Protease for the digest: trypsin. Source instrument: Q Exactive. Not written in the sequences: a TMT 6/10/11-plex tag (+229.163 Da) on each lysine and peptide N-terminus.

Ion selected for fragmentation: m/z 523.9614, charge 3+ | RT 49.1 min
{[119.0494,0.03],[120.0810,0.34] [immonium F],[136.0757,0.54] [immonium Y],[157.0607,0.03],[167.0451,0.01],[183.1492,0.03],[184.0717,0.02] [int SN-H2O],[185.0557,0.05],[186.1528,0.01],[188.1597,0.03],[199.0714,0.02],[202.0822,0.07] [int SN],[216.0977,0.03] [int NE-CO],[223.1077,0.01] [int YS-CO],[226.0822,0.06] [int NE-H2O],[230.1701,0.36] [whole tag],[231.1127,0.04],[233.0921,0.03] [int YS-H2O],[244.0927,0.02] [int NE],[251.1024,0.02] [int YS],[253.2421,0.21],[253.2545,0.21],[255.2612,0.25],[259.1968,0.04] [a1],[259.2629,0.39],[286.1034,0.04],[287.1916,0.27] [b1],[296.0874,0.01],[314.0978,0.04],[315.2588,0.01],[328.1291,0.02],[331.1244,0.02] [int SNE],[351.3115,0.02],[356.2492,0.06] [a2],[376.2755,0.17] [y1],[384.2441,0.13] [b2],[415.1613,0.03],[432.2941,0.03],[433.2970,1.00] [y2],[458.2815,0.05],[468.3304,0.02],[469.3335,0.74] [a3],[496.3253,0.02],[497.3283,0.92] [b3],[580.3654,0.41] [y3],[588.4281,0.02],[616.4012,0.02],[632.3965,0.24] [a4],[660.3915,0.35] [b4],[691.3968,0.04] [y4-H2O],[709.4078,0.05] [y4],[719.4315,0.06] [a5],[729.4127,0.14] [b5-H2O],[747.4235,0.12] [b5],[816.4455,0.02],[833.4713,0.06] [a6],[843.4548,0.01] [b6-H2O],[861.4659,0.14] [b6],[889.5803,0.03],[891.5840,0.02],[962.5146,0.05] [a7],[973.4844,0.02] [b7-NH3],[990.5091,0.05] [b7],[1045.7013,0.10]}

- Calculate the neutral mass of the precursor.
  The value is 1568.862 Da, the product of (m/z − 1.00728) and 3.

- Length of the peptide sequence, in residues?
  Its length is 10 residues.

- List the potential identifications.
  #1 GPIYSNEFGK: very high, 99%

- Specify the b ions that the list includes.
  b1, b2, b3, b4, b5, b6 and b7.

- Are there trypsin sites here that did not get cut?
  There are none.